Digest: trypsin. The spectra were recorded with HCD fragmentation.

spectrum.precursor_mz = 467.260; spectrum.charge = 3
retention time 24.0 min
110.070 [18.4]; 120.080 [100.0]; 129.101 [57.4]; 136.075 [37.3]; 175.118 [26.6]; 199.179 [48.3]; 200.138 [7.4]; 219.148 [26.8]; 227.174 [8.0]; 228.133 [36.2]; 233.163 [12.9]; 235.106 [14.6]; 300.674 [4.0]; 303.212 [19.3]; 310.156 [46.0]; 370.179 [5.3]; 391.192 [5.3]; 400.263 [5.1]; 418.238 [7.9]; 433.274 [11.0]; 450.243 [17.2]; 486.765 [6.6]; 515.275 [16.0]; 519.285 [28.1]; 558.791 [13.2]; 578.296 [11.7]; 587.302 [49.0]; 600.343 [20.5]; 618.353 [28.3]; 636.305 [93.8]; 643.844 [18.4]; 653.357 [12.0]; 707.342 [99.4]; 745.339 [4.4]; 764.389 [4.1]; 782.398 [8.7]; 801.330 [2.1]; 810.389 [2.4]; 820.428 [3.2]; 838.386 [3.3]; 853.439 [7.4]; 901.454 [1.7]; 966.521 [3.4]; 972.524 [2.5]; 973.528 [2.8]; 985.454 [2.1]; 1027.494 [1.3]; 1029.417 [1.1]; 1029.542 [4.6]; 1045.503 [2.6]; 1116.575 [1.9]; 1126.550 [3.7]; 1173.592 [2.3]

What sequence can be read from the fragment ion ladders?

The precursor has m/z 467.260 and charge 3+, which gives a neutral mass of 1398.758 Da.

From a start of water plus a proton (19.018), the y ions read from the C-terminal end:
y2 303.212: +284.194 = tentatively K + R, order unknown
y3 418.238: +115.026 = D
y4 519.285: +101.047 = T
y5 618.353: +99.068 = V
y6 972.524: +354.171 = K(+226.08)
y7 1029.542: +57.018 = G
y8 1116.575: +87.033 = S
y9 1173.592: +57.017 = G
Beyond the last y ion, up to the whole peptide (MH+): 226.17 = perhaps L/I + L/I

Putting the steps together: [226.17 Da]GSGK[+226.0776]VTD[284.194 Da]. This is not a full sequence.

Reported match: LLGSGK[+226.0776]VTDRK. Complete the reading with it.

Gap 226.17 -> LL (226.168)
Gap 284.194 -> RK (284.196)
Its calculated mass is 1398.765 Da, and the precursor gives 1398.758.

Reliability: 90%
Assigned peaks: {"y1-H2O": 129.101, "a2": 199.179, "b2": 227.174, "y5-H2O++": 300.674, "y2": 303.212, "y3": 418.238, "y6++": 486.765, "y7++": 515.275, "y4": 519.285, "y8++": 558.791, "y9-H2O++": 578.296, "y9++": 587.302, "y5-H2O": 600.343, "y5": 618.353, "y10++": 643.844, "y6": 972.524, "y6 iso1": 973.528, "y7": 1029.542, "y8": 1116.575, "y9": 1173.592}